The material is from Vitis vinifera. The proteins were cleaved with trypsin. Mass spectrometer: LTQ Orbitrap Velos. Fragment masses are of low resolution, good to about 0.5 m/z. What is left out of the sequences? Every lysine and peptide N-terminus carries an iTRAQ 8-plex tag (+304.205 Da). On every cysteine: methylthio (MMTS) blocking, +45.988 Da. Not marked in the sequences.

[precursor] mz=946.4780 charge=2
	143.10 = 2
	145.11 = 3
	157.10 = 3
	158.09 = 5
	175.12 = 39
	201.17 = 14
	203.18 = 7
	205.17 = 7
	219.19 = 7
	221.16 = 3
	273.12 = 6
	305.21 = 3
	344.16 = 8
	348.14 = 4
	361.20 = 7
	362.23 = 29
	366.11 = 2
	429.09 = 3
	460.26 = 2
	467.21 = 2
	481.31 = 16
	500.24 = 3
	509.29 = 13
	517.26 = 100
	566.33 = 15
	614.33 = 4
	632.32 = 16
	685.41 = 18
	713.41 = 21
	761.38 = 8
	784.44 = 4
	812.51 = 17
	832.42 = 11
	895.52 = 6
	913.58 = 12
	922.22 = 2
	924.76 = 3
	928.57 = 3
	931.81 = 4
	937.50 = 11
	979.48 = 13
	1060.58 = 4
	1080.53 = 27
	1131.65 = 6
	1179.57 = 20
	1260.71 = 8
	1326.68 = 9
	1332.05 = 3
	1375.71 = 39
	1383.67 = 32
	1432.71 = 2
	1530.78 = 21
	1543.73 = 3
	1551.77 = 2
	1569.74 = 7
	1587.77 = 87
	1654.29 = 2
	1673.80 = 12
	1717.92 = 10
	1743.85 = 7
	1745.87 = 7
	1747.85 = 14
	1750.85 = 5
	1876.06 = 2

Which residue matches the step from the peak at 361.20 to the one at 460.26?
The match is valine (V): gap 99.06, residue mass 99.07.

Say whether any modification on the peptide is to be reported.
Negative.

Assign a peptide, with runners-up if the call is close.
GFGFVTFAEDGVADR
Certainty: near certain, 99%

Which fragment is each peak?
y1-H2O 157.10, y1-NH3 158.09, y1 175.12, y2-NH3 273.12, y3-NH3 344.16, y3 361.20, b1 362.23, y4 460.26, a2 481.31, y5-NH3 500.24, b2 509.29, y5 517.26, b3 566.33, y6-H2O 614.33, y6 632.32, a4 685.41, b4 713.41, y7 761.38, a5 784.44, b5 812.51, y8 832.42, b6-H2O 895.52, b6 913.58, precursor-H2O++ 937.50, y9 979.48, b7 1060.58, y10 1080.53, b8 1131.65, y11 1179.57, b9 1260.71, y12 1326.68, b10 1375.71, y13 1383.67, b11 1432.71, y14 1530.78, b14 1717.92

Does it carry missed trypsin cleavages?
No missed sites.